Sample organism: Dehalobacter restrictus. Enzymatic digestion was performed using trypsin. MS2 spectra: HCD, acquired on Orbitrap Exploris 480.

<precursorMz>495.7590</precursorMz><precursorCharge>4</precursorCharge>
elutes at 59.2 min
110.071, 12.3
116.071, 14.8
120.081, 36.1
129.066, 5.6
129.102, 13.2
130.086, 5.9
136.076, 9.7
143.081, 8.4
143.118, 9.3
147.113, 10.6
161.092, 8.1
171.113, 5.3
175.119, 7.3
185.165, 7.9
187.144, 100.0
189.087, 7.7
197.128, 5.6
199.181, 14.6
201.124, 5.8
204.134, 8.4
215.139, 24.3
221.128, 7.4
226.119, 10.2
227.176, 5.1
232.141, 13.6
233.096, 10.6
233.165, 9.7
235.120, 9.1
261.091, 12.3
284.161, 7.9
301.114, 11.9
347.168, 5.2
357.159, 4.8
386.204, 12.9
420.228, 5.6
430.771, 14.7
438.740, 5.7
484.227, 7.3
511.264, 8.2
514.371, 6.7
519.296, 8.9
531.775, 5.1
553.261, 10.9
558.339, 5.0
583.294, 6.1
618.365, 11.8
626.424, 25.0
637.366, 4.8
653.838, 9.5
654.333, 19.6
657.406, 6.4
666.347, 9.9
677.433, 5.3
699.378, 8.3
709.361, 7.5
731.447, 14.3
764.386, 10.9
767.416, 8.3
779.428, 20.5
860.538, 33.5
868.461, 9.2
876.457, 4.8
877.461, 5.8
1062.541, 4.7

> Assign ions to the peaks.
120.081: F immonium
654.333: y6
232.141: y2
110.071: H immonium
653.838: y12²⁺
868.461: y8
767.416: y7
511.264: y14³⁺
161.092: a2
284.161: b3-H2O
189.087: b2
709.361: y13-NH3²⁺
175.119: y1
484.227: y4
583.294: y5
347.168: y3
531.775: y10²⁺
357.159: PQM internal
1062.541: y10

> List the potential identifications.
STIFPQMIGHTIAVHDGR
Match probability: 99%

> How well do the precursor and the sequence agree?
m/z (calc) = 495.7585; error = +1.1 ppm.

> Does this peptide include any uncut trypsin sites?
No.

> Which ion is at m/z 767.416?
Assignment for m/z 767.416: y7, i.e. the last 7 residues (IAVHDGR), charge 1+.